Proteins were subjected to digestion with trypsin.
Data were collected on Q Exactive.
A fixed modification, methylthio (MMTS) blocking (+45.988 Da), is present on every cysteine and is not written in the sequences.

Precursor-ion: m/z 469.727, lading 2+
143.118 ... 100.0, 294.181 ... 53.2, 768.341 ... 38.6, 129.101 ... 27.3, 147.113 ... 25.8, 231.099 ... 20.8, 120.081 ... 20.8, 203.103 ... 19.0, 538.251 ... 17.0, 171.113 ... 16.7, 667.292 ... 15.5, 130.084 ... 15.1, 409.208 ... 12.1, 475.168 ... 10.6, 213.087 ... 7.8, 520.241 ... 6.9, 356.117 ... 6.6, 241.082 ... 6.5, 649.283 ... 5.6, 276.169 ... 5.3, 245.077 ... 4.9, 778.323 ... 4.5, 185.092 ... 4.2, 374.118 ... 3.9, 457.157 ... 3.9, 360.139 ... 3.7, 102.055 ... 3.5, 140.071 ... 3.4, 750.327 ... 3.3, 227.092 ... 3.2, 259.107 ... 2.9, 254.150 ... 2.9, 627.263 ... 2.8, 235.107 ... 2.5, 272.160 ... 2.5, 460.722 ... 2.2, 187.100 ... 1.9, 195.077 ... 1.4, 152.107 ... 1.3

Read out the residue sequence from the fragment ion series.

Precursor record: m/z 469.727 | charge 2+ | neutral mass 937.439 Da.

Take water plus a proton (19.018) as the start and read the y series from the C-terminus:
y1 147.113: +128.095 = K
y2 294.181: +147.068 = F
y3 409.208: +115.027 = D
y4 538.251: +129.043 = E
y5 667.292: +129.041 = E
y6 768.341: +101.049 = T
Beyond the last y ion, up to the whole peptide (MH+): 170.11 = a mass that would fit A + V, or G + L/I

b series, N-terminal end first, starting from the mass of a proton (1.007):
b2 171.113: +170.106 = a mass that would fit A + V, or G + L/I
b3 272.160: +101.047 = T

That gives <170.106>TEEDFK; these steps do not settle the rest.

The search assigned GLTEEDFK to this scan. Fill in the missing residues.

Gap 170.106 -> GL (170.106)
Calculated mass 937.439 Da; observed 937.439 Da.

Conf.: 99%
Fragment annotation: 102.055 [E immonium], 120.081 [F immonium], 129.101 [y1-18], 130.084 [y1-17], 143.118 [a2], 147.113 [y1], 171.113 [b2], 203.103 [internal TE-28], 213.087 [internal TE-18], 231.099 [internal TE], 245.077 [internal ED], 254.150 [b3-18], 272.160 [b3], 276.169 [y2-18], 294.181 [y2], 360.139 [internal TEE], 374.118 [internal EED], 409.208 [y3], 460.722 [precursor-18^2+], 475.168 [internal TEED], 520.241 [y4-18], 538.251 [y4], 627.263 [b6-18], 649.283 [y5-18], 667.292 [y5], 750.327 [y6-18], 768.341 [y6]